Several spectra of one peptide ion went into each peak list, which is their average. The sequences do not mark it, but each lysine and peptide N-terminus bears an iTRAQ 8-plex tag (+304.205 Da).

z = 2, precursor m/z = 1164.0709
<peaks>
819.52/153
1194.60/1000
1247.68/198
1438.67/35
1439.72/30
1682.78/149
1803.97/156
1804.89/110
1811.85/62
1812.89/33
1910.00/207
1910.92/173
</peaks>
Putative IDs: {"IVEGDAEDLPFPTDYADR": 0.60}
Fragment ions: y10 = 1194.60; y12 = 1438.67; y17 = 1910.00; b14 = 1803.97; y7-H2O = 819.52; y12 M+1 = 1439.72; b14 M+1 = 1804.89; y17 M+1 = 1910.92

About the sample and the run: The sample is from Arabidopsis thaliana. The data were collected using CID fragmentation. Fragment m/z values are accurate only to about 0.5.